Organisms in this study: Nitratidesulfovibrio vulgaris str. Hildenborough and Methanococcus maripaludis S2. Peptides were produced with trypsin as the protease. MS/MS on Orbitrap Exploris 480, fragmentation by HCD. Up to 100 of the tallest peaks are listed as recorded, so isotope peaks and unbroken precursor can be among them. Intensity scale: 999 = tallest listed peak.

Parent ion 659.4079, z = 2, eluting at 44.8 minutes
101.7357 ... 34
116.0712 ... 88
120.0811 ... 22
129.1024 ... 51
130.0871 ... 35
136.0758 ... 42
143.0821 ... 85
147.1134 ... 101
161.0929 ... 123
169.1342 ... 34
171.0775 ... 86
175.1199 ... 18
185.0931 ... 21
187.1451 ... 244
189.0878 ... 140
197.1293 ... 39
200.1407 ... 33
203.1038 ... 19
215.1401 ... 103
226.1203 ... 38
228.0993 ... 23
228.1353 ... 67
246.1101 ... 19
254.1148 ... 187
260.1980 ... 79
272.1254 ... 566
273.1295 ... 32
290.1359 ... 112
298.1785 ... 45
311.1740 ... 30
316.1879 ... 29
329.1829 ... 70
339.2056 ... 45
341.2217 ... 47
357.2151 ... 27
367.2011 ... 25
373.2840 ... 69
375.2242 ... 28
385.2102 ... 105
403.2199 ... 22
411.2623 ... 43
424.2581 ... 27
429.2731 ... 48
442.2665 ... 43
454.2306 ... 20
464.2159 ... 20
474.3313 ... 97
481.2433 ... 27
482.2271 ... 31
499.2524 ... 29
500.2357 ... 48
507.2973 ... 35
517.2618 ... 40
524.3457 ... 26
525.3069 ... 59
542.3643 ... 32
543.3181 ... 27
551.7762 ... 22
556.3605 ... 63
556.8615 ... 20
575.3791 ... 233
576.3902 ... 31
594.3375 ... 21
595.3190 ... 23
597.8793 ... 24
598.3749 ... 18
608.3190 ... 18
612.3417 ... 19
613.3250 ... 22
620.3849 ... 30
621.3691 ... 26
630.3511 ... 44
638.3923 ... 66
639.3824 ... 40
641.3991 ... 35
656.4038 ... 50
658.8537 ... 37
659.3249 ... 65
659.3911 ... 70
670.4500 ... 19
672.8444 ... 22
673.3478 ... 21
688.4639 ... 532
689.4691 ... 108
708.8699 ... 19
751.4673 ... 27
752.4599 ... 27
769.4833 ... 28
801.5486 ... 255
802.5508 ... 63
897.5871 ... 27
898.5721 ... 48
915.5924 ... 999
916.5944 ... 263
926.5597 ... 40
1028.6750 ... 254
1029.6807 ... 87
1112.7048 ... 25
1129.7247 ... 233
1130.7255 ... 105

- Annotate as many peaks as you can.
  147.1134 → y1 +K
260.1980 → y2 +L
373.2840 → y3 +L
474.3313 → y4 +T
575.3791 → y5 +T
688.4639 → y6 +L
801.5486 → y7 +I
915.5924 → y8 +N
1028.6750 → y9 +I
1129.7247 → y10 +T
189.0878 → b2 +ST
290.1359 → b3 +T
403.2199 → b4 +I
517.2618 → b5 +N
630.3511 → b6 +I
129.1024 → y1-H2O
130.0871 → y1-NH3
670.4500 → y6-H2O
897.5871 → y8-H2O
898.5721 → y8-NH3
1112.7048 → y10-NH3
556.3605 → y10-H2O^2+
171.0775 → b2-H2O
272.1254 → b3-H2O
385.2102 → b4-H2O
499.2524 → b5-H2O
500.2357 → b5-NH3
612.3417 → b6-H2O
613.3250 → b6-NH3
161.0929 → a2
375.2242 → a4
185.0931 → TT-H2O internal
187.1451 → TI-CO internal
197.1293 → TI-H2O internal
200.1407 → IN-CO internal
203.1038 → TT internal
215.1401 → TI internal
228.1353 → IN internal
298.1785 → TTI-H2O internal
311.1740 → TIN-H2O internal
316.1879 → TTI internal
329.1829 → TIN internal
341.2217 → INI internal
429.2731 → ILTT internal
442.2665 → TINI internal
273.1295 → b3-H2O isotope
556.8615 → y10-H2O^2+ isotope
689.4691 → y6 isotope
802.5508 → y7 isotope
916.5944 → y8 isotope
1029.6807 → y9 isotope
1130.7255 → y10 isotope

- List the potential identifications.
  STTINILTTLLK, probability 0.99

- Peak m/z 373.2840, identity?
  m/z 373.2840 represents y3, namely the last 3 residues (LLK), charge 1+.

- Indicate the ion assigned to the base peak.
  The peak at m/z 915.5924 comes from y8, that is, the last 8 residues (NILTTLLK), charge 1+.